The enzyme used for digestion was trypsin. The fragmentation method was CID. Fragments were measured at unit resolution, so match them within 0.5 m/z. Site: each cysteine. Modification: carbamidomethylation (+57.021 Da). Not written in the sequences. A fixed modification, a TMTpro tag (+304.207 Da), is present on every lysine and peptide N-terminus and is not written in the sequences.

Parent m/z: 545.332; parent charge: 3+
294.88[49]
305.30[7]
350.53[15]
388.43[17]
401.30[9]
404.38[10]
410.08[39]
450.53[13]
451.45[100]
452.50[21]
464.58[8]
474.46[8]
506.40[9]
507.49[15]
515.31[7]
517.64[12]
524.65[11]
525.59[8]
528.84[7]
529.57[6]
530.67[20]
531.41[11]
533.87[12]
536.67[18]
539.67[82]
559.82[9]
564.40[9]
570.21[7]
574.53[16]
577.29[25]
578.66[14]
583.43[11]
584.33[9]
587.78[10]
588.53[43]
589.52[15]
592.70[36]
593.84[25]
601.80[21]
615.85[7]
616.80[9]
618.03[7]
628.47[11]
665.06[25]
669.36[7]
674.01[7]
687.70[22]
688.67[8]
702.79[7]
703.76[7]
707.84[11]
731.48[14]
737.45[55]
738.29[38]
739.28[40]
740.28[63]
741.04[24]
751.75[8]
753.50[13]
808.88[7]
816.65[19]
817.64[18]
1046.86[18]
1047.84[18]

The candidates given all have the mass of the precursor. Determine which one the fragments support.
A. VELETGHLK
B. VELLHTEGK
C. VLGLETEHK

C

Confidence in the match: almost certain
Peak assignments:
mz,ion
451.45,y1
588.53,y2
294.88,y2(2+)
410.08,y4(2+)
474.46,y5(2+)
615.85,y8(2+)
404.38,b1
574.53,b3
687.70,b4
816.65,b5
1046.86,b7
592.70,b8(2+)
450.53,b6-18(2+)
583.43,b8-18(2+)
539.67,precursor-18(3+)
452.50,y1 13C
589.52,y2 13C
688.67,b4 13C